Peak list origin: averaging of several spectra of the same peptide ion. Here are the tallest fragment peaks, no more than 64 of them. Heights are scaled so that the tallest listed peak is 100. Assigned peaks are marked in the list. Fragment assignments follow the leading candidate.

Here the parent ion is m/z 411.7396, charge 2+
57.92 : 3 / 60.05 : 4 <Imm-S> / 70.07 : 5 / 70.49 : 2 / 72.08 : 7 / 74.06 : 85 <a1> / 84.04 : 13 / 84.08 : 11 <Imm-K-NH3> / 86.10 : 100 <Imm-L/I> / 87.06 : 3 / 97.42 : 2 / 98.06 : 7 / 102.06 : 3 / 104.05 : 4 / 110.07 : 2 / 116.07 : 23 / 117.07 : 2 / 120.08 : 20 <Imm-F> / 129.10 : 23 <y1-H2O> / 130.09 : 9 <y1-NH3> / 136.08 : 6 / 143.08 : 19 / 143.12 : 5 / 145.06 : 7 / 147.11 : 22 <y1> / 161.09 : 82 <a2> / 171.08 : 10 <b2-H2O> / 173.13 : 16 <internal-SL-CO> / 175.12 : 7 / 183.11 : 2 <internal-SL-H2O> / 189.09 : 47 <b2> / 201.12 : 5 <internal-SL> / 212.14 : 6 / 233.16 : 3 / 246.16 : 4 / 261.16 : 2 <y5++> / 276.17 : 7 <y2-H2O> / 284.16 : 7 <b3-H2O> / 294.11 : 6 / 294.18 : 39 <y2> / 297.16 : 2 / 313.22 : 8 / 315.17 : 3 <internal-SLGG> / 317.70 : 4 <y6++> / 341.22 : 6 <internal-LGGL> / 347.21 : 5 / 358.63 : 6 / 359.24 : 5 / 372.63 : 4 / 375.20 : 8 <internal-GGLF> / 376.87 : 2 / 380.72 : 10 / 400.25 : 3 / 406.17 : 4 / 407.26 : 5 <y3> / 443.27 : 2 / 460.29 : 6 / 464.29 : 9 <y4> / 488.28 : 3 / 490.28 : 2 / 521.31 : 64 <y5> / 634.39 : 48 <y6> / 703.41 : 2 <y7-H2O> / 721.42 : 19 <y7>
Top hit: TSLGGLFK
Confidence in the match: 99%
Molecular formula: C38H63N9O11 | Theoretical neutral mass: 821.4647 Da | Cleavages seen: 7 of 7 | Species: Escherichia coli

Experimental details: Biological source: Escherichia coli. Fragmented by HCD.